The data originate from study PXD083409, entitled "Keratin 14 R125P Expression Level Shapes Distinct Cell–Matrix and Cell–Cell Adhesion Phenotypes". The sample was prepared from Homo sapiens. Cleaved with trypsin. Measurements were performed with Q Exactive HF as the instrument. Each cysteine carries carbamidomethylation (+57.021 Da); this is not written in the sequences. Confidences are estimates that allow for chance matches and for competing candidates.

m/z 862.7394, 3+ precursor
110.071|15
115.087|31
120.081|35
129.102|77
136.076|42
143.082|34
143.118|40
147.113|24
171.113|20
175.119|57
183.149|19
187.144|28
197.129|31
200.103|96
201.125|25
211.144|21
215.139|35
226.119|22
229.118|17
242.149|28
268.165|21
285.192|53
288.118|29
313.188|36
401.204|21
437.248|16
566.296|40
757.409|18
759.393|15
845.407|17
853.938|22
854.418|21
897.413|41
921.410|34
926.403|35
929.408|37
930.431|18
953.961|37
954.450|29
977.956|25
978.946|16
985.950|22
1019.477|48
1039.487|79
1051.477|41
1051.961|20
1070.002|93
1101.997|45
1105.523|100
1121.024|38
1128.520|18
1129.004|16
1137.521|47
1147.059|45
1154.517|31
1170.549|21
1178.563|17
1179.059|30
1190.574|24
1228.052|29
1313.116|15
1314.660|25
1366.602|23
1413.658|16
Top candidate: AAGLATMISTM[Oxidation]RPDIDNMDEYVR
Probability correct: 0.75
Close rivals: AAGLATM[Oxidation]ISTMRPDIDNMDEYVR 0.25
From protein: Splicing factor 3B subunit 1 (SF3B1, O75533)
Protein positions: 603-625
Marked peaks for the first candidate:
| m/z | ion |
|---|---|
| 115.087 | a2 |
| 136.076 | imm. Y |
| 143.082 | b2 |
| 175.119 | y1 |
| 200.103 | b3 |
| 242.149 | int(AGL) |
| 285.192 | a4 |
| 313.188 | b4 |
| 437.248 | y3 |
| 566.296 | y4 |
| 897.413 | y15-CH4SO++ |
| 926.403 | y7 |
| 929.408 | y15++ |
| 985.950 | y16++ |
| 1019.477 | y17-CH4SO++ |
| 1051.477 | y17++ |
| 1070.002 | y18-CH4SO++ |
| 1101.997 | y18++ |
| 1105.523 | y19-CH4SO++ |
| 1128.520 | y19-H2O++ |
| 1129.004 | y19-NH3++ |
| 1137.521 | y19++ |
| 1154.517 | y9 |
| 1366.602 | y11 |